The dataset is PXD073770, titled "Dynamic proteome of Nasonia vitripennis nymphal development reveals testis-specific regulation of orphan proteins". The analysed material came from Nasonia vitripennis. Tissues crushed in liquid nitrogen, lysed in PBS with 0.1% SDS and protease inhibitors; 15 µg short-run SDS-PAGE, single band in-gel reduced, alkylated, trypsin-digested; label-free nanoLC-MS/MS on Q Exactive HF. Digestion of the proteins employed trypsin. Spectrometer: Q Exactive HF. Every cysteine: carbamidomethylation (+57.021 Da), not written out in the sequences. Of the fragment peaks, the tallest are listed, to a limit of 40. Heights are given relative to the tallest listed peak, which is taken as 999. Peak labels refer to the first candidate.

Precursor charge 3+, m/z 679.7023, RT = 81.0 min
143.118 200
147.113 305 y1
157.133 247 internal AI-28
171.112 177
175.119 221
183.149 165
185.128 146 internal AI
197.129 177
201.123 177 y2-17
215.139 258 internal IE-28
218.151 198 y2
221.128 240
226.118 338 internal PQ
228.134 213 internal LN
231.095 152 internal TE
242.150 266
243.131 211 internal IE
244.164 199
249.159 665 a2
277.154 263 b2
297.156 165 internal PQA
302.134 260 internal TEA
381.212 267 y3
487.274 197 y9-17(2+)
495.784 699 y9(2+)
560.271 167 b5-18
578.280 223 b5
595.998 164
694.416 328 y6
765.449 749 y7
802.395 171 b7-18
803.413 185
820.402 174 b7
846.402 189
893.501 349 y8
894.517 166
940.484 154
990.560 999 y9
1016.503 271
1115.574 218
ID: LYTEAIELNPQASLLYAK (0.99)
Chemical formula: C94H149N21O29
Mass error: +1.0 ppm
Share of listed intensity explained: 73%
Protein: STI1 domain-containing protein (100680118, A0A7M7HAW2)
Location: 145-162
Species: Nasonia vitripennis
Neutral mass: 2036.085 Da
Residues the ladder does not order: L1-Y2, T3-A5, I6-E7, L8-N9, S13-L15